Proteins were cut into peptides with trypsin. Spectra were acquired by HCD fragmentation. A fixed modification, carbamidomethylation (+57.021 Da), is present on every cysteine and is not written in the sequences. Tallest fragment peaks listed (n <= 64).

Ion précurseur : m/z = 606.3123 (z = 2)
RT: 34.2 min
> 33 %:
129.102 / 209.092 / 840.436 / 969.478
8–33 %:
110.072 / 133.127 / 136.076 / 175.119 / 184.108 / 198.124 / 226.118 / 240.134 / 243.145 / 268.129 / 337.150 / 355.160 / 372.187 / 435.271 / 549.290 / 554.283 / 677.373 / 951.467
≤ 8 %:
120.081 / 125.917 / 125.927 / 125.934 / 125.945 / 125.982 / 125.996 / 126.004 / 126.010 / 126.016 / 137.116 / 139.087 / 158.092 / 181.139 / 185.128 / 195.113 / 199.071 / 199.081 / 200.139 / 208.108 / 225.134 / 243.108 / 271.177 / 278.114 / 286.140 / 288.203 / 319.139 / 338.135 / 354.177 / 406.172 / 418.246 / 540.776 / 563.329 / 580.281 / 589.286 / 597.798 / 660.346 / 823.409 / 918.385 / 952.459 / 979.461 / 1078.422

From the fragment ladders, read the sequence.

Since the precursor at m/z 606.3123 has charge 2+, its neutral mass is 1210.610 Da.

Start at 19.018 (water plus a proton) and follow the y series from the C-terminus:
y1 175.119: +156.101 = R
y2 288.203: +113.084 = L/I
y3 435.271: +147.068 = F
y4 563.329: +128.058 = Q
y5 677.373: +114.044 = N
y6 840.436: +163.063 = Y
y7 969.478: +129.042 = E
Last y ion to MH+: 242.14 = a gap, perhaps E + L/I, or K + N

The b series goes from the N-terminus, and its starting value is a proton (1.007):
b2 243.145: +242.138 = a gap, perhaps E + L/I, or K + N
b3 372.187: +129.042 = E

Result: <gap 242.138>EYNQFLR, incomplete where a mass is shown. L is written for L/I.

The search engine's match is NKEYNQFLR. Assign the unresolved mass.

242.138: NK, 242.138 by calculation
Total: 1210.609 Da calculated, 1210.610 Da from the precursor.

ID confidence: confident
Peak identities:
120.081	Imm-F
136.076	Imm-Y
158.092	y1-NH3
175.119	y1
225.134	b2-H2O
226.118	b2-NH3
243.108	int NQ
243.145	b2
268.129	b4²⁺
271.177	y2-NH3
278.114	int YN
288.203	y2
354.177	b3-H2O
355.160	b3-NH3
372.187	b3
406.172	int YNQ
418.246	y3-NH3
435.271	y3
540.776	y8-NH3²⁺
549.290	y8²⁺
563.329	y4
597.798	parent-NH3²⁺
660.346	y5-NH3
677.373	y5
823.409	y6-NH3
840.436	y6
951.467	y7-H2O
952.459	y7-NH3
969.478	y7